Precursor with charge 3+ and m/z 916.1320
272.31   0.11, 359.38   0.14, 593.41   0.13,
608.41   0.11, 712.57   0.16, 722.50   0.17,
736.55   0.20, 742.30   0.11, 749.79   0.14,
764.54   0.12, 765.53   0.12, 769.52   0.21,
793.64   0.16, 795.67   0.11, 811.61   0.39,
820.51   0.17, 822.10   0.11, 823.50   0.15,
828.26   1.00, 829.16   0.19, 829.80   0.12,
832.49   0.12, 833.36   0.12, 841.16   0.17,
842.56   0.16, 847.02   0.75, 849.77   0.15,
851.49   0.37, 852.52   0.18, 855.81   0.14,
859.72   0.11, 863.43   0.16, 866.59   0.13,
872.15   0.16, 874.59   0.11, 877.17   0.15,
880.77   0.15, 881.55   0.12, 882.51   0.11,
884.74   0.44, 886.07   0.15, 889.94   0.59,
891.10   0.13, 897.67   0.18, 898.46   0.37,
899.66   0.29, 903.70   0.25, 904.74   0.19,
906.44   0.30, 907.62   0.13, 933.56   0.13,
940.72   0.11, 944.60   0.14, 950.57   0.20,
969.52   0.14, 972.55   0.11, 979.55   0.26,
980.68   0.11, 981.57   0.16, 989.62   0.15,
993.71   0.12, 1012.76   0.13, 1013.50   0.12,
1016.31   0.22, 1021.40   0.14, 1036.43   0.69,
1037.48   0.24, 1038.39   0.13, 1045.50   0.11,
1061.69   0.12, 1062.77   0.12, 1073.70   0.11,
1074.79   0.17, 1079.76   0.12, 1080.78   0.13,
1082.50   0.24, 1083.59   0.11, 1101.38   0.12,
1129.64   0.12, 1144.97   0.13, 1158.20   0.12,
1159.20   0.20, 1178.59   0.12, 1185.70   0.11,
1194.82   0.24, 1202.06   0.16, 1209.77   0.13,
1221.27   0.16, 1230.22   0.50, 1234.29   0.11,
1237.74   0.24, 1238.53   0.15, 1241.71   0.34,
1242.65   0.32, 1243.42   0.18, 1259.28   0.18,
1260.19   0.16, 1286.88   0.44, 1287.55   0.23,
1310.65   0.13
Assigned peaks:
m/z 359.38: y3 +AIR
m/z 593.41: y5 +YA
m/z 722.50: y6 +E
m/z 851.49: y7 +E
m/z 979.55: y8 +Q
m/z 1036.43: y9 +G
m/z 889.94: y16^2
m/z 742.30: b7
m/z 969.52: b9 +VQ
m/z 1082.50: b10 +I
m/z 1310.65: b12 +DI
m/z 712.57: b13^2 +L
m/z 820.51: b15^2 +DT
m/z 884.74: b17^2 +AG
m/z 1159.20: b21^2
m/z 1194.82: b22^2 +A
m/z 1230.22: b23^2 +A
m/z 1286.88: b24^2 +I
m/z 811.61: b15-H2O^2
m/z 847.02: b16-H2O^2
m/z 833.36: y15^2 or y7-H2O
m/z 852.52: y7 13C
m/z 980.68: y8 13C
m/z 1037.48: y9 13C
m/z 1083.59: b10 13C
Leading candidate: VVLDGEEVQIDILDTAGQEEYAAIR
Probability correct: 0.90
Formula: C119H192N30O44 | Monoisotopic mass: 2745.3709 Da | Error: +1.2 ppm | Backbone bonds with an ion: 15 of 24 | Residues whose order the peaks leave open: V1-E7, V8-Q9, D11-I12, D14-T15

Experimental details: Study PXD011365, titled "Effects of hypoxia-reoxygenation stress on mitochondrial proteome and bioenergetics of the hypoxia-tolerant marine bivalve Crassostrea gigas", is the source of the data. Material from Magallana gigas was analysed. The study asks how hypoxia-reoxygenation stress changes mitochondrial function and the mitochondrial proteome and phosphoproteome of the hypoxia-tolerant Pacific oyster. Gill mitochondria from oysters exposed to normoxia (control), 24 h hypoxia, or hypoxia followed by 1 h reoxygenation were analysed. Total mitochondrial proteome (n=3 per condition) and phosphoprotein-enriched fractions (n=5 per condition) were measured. Sample details: material: gill mitochondria; extract: phosphoprotein-enriched mitochondrial proteins. Proteolytic enzyme: trypsin. The fragment scans are low resolution (about ±0.5 m/z).